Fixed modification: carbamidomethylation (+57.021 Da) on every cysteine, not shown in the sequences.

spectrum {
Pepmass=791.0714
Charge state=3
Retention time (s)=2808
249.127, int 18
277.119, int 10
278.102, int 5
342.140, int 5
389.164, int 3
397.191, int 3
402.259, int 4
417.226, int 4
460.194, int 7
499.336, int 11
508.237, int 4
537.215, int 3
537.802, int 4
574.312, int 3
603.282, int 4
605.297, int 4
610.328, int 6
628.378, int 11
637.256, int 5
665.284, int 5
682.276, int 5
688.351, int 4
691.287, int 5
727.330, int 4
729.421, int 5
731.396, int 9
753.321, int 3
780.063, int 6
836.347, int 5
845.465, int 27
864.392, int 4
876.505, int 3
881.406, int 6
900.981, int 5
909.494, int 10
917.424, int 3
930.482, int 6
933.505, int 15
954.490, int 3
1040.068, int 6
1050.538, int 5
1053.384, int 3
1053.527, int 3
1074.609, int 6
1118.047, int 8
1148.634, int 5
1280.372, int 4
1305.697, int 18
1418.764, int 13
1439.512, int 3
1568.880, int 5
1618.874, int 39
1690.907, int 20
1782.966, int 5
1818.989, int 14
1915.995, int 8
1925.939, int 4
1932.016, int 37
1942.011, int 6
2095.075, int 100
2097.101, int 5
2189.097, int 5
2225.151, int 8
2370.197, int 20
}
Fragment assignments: y4 at 499.336, y5 +E at 628.378, y6 +T at 729.421, y7 +F at 876.505, y8 +G at 933.505, y10++ +VD at 574.312, y12 +SA at 1305.697, y13 +L at 1418.764, y15 +TV at 1618.874, y16++ +A at 845.465, y17++ +Q at 909.494, y18 +N at 1932.016, y19 +Y at 2095.075, b2 +FE at 277.119, b5 +YNQ at 682.276, b6 +A at 753.321, y17-NH3++ at 900.981, b7-H2O at 836.347, a2 at 249.127
Leading candidate: FEYNQATVLSAVDGFTEPVKR - near certain, 99%
PTMs: none
Molecular formula: C107H163N27O34
Cleavages seen: 13 of 20
Source protein: Putative porin (SAMN05444388_11364, A0A1M5UA42)
Residues: 287-307
Precursor neutral mass: 2370.192 Da
Cleavage: one end was not made by the enzyme
Residues the ladder does not order: F1-E2, T7-V8, S10-A11, V12-D13, P18-R21

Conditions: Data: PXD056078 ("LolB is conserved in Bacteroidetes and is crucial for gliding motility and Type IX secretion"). The specimen is from Flavobacterium johnsoniae. Digestion of the proteins employed trypsin. Tandem mass spectra were obtained on timsTOF Pro.